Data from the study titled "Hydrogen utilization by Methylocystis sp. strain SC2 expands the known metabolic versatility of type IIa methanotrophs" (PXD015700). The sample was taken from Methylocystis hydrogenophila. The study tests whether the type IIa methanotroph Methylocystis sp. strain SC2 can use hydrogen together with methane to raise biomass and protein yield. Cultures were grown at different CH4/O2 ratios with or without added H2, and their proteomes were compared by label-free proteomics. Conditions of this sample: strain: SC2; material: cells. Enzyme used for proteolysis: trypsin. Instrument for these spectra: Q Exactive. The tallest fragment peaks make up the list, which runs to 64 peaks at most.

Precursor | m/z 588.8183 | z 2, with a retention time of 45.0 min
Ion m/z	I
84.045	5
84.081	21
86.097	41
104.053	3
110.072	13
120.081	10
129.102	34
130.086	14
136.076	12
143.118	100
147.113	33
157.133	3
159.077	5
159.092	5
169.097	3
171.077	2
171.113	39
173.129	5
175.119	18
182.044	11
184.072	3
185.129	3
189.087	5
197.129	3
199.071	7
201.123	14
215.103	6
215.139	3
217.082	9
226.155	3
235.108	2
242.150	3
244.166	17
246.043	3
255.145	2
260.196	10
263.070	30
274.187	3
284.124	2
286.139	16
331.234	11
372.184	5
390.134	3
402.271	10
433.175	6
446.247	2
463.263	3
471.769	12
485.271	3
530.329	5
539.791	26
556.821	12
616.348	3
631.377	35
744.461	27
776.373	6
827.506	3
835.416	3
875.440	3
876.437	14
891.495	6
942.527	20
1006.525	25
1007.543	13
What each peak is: 143.118 = a2; 86.097 = imm(L/I); 171.113 = b2; 631.377 = y6; 129.102 = y1-H2O; 147.113 = y1; 263.070 = int(DM(ox)); 744.461 = y7; 1006.525 = y9; 84.081 = imm(K-NH3); 942.527 = y9-CH4SO; 286.139 = b3; 130.086 = y1-NH3; 556.821 = parent-CH4SO++; 331.234 = y3; 402.271 = y4; 260.196 = y2; 433.175 = b4; 891.495 = y8; 215.103 = int(VD); 84.045 = imm(Q-NH3); 530.329 = y5; 197.129 = int(LT-H2O); 185.129 = int(AI); 104.053 = imm(M); 215.139 = int(LT); 157.133 = int(AI-CO); 446.247 = y8++
Top hit: AVDM(ox)LTQAAIK - secure
Chemical formula: C50H89N13O17S
Theoretical neutral mass: 1175.6220 Da
Share of listed intensity explained: 67%
Residues whose order the peaks leave open: A1-V2